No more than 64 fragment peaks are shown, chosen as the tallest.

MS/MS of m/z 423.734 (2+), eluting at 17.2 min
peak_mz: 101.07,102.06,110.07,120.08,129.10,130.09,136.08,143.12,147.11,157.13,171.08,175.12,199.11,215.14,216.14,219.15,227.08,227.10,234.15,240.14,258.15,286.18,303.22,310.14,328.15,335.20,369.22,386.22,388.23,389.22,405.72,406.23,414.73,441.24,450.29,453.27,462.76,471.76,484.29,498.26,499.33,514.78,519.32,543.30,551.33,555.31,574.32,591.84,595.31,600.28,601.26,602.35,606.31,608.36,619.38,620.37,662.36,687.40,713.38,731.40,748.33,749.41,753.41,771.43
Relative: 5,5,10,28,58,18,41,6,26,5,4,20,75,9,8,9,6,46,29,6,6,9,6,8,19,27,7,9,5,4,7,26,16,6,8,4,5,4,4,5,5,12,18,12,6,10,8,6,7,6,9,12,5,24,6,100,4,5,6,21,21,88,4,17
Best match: PETLATSK - 0.99
Molecular formula: C36H63N9O14
Calculated monoisotopic mass: 845.4494 Da
Bonds covered: 7 of 7
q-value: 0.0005
Protein match: Ferredoxin-NADP+ reductase (DEACI_2509, A0A8S0VXP4)
Location: 419-426
Residues whose order the peaks leave open: none
Marked peaks: y_1+ 147.11 | y_2+ 234.15 | y_3+ 335.20 | y_4+ 406.23 | y_5+ 519.32 | y_6+ 620.37 | y_7+ 749.41 | b_2+ 227.10 | b_3+ 328.15 | b_4+ 441.24 | y_1-H2O+ 129.10 | y_1-NH3+ 130.09 | y_2-H2O+ 216.14 | y_4-H2O+ 388.23 | y_6-H2O+ 602.35 | y_7-H2O+ 731.40 | b_3-H2O+ 310.14 | b_6-H2O+ 595.31 | a_2+ 199.11 | parent-H2O++ 414.73 | int(TL) 215.14 | int(TLA) 286.18 | E immonium 102.06

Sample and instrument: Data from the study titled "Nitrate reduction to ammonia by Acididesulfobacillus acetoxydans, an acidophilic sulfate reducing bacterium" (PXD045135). This sample is of Acididesulfobacillus acetoxydans origin. Experimental condition: strain: DSM 29876; material: cells; medium: anoxic basal medium with glycerol and yeast extract; time: mid-exponential phase; treatment: sulfate as electron acceptor (20 mM sulfate). Proteins were digested with trypsin. Instrument: Orbitrap Exploris 480, HCD.